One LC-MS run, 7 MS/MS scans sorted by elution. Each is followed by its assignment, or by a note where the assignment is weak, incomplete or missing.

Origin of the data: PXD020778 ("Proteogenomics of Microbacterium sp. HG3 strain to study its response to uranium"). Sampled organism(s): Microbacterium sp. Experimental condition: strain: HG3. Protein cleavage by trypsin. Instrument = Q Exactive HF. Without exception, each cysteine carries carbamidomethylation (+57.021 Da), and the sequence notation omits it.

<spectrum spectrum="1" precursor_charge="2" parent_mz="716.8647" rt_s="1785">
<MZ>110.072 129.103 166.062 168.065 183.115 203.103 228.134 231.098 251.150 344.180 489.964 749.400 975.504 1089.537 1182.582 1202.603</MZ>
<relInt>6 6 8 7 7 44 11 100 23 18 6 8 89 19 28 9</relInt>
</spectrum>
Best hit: TELNPETGQ(deam)TTIK
Confidence in the match: 80%
Ion assignments:
| m/z | ion |
|---|---|
| 749.40 | y7 |
| 975.50 | y9 |
| 1089.54 | y10 |
| 1202.60 | y11 |
| 231.10 | b2 |
| 344.18 | b3 |
| 129.10 | y1-H2O |
| 203.10 | a2 |
| 228.13 | internal-LN |

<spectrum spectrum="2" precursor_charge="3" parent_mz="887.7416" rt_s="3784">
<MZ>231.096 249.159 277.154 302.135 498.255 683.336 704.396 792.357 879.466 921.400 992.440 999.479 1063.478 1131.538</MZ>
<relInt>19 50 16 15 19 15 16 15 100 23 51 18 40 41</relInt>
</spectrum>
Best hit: LYDKLSGMTGTAETEAAEFM(ox)STYK with an M+1 precursor
Confidence in the match: 90%
Formula: C115H178N26O42S2; Monoisotopic mass: 2659.2033 Da
Ion assignments:
| m/z | ion |
|---|---|
| 498.26 | y4 |
| 792.36 | y6 |
| 921.40 | y7 |
| 992.44 | y8 |
| 1063.48 | y9 |
| 277.15 | b2 |
| 999.48 | y9-CH4SO |
| 249.16 | a2 |
| 231.10 | internal-ET |
| 302.14 | internal-TAE |

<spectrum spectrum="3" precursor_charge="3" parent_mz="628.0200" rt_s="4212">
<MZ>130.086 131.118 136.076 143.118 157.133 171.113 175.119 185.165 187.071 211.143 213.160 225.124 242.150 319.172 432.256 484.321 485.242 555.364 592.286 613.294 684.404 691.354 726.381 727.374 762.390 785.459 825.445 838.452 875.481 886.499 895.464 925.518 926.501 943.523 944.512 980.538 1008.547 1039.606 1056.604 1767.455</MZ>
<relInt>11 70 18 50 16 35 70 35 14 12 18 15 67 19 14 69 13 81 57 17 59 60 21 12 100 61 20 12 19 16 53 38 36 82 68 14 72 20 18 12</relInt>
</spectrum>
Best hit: LQAGGGELVIGTTEAPIVR with an M+1 precursor
Confidence in the match: 99%
Formula: C82H141N23O27; Monoisotopic mass: 1880.0367 Da
Ion assignments:
| m/z | ion |
|---|---|
| 175.12 | y1 |
| 484.32 | y4 |
| 555.36 | y5 |
| 684.40 | y6 |
| 785.46 | y7 |
| 886.50 | y8 |
| 943.52 | y9 |
| 1056.60 | y10 |
| 242.15 | b2 |
| 613.29 | b7 |
| 726.38 | b8 |
| 825.45 | b9 |
| 925.52 | y9-H2O |
| 926.50 | y9-NH3 |
| 875.48 | y18-H2O^2+ |
| 225.12 | b2-NH3 |
| 143.12 | internal-IG-CO |
| 171.11 | internal-IG |
| 185.17 | internal-LV-CO |
| 187.07 | internal-GE |
| 211.14 | internal-PI |
| 213.16 | internal-LV |

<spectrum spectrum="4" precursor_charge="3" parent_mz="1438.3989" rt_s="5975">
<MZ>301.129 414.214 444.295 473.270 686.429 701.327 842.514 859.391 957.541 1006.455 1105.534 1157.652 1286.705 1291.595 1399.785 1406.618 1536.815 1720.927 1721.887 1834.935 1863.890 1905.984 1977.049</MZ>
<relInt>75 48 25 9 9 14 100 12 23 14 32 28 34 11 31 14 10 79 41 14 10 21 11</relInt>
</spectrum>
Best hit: YHLGTEGTFVADDKSELPVYLAANPSHLETVDGVLEGIVR with an M+1 precursor
Confidence in the match: 80%
Other contenders: YHLGTEGTFVADDQSELPVYLAANPSHLETVDGVLEGIVR with an M+1 precursor - 10%; YHLGTEGTFVADDKSELPVYLAAN(deam)PSHLETVDGVLEGIVR - 5%
Ion assignments (top candidate):
| m/z | ion |
|---|---|
| 444.30 | y4 |
| 686.43 | y6 |
| 842.51 | y8 |
| 957.54 | y9 |
| 1157.65 | y11 |
| 1286.71 | y12 |
| 1399.79 | y13 |
| 1720.93 | y16 |
| 1905.98 | y18 |
| 1977.05 | y19 |
| 301.13 | b2 |
| 414.21 | b3 |
| 701.33 | b6 |
| 859.39 | b8 |
| 1006.46 | b9 |
| 1105.53 | b10 |
| 1291.60 | b12 |
| 1406.62 | b13 |
| 1863.89 | b17 |

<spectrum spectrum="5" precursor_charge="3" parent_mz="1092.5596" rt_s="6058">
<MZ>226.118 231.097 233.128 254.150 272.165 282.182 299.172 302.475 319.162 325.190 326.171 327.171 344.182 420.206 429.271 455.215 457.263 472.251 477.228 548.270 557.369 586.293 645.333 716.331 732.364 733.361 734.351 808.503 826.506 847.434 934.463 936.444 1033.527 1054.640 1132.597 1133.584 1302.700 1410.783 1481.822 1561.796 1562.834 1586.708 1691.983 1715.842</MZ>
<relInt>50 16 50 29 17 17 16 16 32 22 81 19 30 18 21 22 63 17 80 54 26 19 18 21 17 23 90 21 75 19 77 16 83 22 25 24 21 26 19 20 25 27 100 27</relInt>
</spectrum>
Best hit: LTELLKQPQYSPYPVEEQVVSIWAGTN(deam)GK
Confidence in the match: 85%
Formula: C150H231N35O47; Monoisotopic mass: 3274.6762 Da
Ion assignments:
| m/z | ion |
|---|---|
| 319.16 | y3 |
| 420.21 | y4 |
| 477.23 | y5 |
| 548.27 | y6 |
| 734.35 | y7 |
| 847.43 | y8 |
| 934.46 | y9 |
| 1033.53 | y10 |
| 1132.60 | y11 |
| 344.18 | b3 |
| 457.26 | b4 |
| 826.51 | b7 |
| 1561.80 | b13 |
| 716.33 | y7-H2O |
| 326.17 | b3-H2O |
| 808.50 | b7-H2O |
| 429.27 | a4 |
| 226.12 | internal-QP |
| 231.10 | internal-TE |
| 455.22 | internal-PVEE |

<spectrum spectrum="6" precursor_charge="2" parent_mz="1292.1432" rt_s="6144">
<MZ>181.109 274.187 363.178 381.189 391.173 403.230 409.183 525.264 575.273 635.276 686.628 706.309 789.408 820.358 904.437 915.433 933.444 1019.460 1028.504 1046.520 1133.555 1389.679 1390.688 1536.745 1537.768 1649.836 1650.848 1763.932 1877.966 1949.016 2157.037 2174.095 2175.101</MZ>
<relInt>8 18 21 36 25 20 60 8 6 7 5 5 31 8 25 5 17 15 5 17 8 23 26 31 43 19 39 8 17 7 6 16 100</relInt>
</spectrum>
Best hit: EAAHPEANIIFGTVIDDTLGDEVR with an M+1 precursor
Confidence in the match: 99%
Formula: C112H176N30O40; Monoisotopic mass: 2581.2660 Da
Ion assignments:
| m/z | ion |
|---|---|
| 274.19 | y2 |
| 403.23 | y3 |
| 575.27 | y5 |
| 789.41 | y7 |
| 904.44 | y8 |
| 1019.46 | y9 |
| 1389.68 | y13 |
| 1536.75 | y14 |
| 1649.84 | y15 |
| 2174.10 | y20 |
| 409.18 | b4 |
| 635.28 | b6 |
| 706.31 | b7 |
| 820.36 | b8 |
| 933.44 | b9 |
| 1046.52 | b10 |
| 391.17 | b4-H2O |
| 915.43 | b9-H2O |
| 1028.50 | b10-H2O |
| 381.19 | a4 |
| 525.26 | internal-PEANI |
| 1390.69 | y13 isotope |
| 1650.85 | y15 isotope |
| 2175.10 | y20 isotope |

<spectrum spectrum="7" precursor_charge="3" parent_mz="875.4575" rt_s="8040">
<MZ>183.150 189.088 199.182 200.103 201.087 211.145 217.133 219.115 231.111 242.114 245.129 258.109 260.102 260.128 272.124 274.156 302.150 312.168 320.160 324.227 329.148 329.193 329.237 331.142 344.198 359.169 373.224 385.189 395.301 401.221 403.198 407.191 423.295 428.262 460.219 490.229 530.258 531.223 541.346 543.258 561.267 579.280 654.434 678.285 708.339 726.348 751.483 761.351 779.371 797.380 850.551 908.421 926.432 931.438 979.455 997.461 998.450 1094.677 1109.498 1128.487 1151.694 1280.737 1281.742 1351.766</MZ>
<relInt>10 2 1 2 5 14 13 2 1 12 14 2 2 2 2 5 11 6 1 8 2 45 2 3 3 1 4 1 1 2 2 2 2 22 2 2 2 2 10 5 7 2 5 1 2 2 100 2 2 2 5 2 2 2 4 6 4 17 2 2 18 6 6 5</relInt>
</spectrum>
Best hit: TSAFTAFAEAM(ox)QAEGPFVPLIVPGR with an M+1 precursor
Confidence in the match: 90%
Formula: C120H183N29O35S; Monoisotopic mass: 2622.3152 Da
Ion assignments:
| m/z | ion |
|---|---|
| 329.19 | y3 |
| 428.26 | y4 |
| 541.35 | y5 |
| 654.43 | y6 |
| 751.48 | y7 |
| 850.55 | y8 |
| 1094.68 | y10 |
| 1151.69 | y11 |
| 1280.74 | y12 |
| 1351.77 | y13 |
| 189.09 | b2 |
| 260.13 | b3 |
| 407.19 | b4 |
| 579.28 | b6 |
| 726.35 | b7 |
| 797.38 | b8 |
| 926.43 | b9 |
| 997.46 | b10 |
| 312.17 | y3-NH3 |
| 242.11 | b3-H2O |
| 490.23 | b5-H2O |
| 561.27 | b6-H2O |
| 708.34 | b7-H2O |
| 779.37 | b8-H2O |
| 908.42 | b9-H2O |
| 979.46 | b10-H2O |
| 183.15 | internal-PL-CO |
| 200.10 | internal-QA |
| 201.09 | internal-AE |
| 211.15 | internal-PL |
| 217.13 | internal-PF-CO |
| 219.12 | internal-AF |
| 245.13 | internal-PF |
| 258.11 | internal-AEG |
| 272.12 | internal-AEA |
| 302.15 | internal-GPF |
| 320.16 | internal-AFT |
| 324.23 | internal-PLI |
| 329.15 | internal-QAE |
| 344.20 | internal-PFV |
| 401.22 | internal-GPFV |
| 423.30 | internal-VPLI |
| 1281.74 | y12 isotope |